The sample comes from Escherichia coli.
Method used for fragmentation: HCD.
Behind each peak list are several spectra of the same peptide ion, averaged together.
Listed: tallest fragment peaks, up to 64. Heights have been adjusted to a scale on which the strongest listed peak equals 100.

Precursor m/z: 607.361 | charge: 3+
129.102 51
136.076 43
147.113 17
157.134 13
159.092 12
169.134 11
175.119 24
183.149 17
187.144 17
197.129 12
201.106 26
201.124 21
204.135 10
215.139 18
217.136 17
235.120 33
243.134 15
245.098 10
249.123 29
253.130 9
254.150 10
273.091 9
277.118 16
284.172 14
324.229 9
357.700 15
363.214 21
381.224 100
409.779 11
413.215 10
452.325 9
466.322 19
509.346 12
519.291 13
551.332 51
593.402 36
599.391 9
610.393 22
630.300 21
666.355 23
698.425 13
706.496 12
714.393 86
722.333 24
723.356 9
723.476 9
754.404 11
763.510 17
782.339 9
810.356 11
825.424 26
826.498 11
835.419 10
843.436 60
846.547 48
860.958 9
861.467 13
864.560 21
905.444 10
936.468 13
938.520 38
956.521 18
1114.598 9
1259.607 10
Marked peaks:
| m/z | ion |
|---|---|
| 129.102 | y1-18 |
| 136.076 | Imm-Y |
| 147.113 | y1 |
| 187.144 | int TL-28 |
| 197.129 | int TL-18 |
| 215.139 | int TL |
| 235.120 | int PH |
| 243.134 | int LE |
| 284.172 | y2 |
| 324.229 | int PLL |
| 357.700 | y6(2+) |
| 363.214 | y3-18 |
| 381.224 | y3 |
| 413.215 | y7-18(2+) |
| 452.325 | int IKPL |
| 551.332 | y5 |
| 593.402 | b5 |
| 714.393 | y6 |
| 763.510 | b7 |
| 825.424 | y7-18 |
| 843.436 | y7 |
| 846.547 | b8-18 |
| 864.560 | b8 |
| 956.521 | y8 |
| 1114.598 | y10 |
Best match: [Formyl]-LIKPLLGTLEYGLPHK
ID confidence: very strong, 99%
Calculated mass: 1819.0608 Da
From protein: Mannitol-1-phosphate 5-dehydrogenase (mtlD, P09424)
Taxon: Escherichia coli